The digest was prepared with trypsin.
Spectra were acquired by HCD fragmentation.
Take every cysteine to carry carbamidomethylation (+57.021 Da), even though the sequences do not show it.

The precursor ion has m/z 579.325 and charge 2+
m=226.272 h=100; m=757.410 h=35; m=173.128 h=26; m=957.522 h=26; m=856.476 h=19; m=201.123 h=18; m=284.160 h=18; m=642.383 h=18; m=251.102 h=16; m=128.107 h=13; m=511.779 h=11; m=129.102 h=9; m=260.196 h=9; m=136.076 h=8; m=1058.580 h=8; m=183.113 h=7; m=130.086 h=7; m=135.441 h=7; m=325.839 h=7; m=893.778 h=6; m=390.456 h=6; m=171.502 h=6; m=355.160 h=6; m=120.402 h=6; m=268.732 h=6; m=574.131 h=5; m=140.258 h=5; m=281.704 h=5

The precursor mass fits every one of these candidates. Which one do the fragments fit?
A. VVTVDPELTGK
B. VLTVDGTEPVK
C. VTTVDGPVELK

Final answer: C, VTTVDGPVELK. b and y ions matched in the spectrum: 1 for A, 1 for B and 7 for C.

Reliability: 0.99
Interpreted peaks: 129.102 [y1-H2O]; 130.086 [y1-NH3]; 173.128 [a2]; 183.113 [b2-H2O]; 201.123 [b2]; 260.196 [y2]; 284.160 [b3-H2O]; 642.383 [y6]; 757.410 [y7]; 856.476 [y8]; 957.522 [y9]; 1058.580 [y10]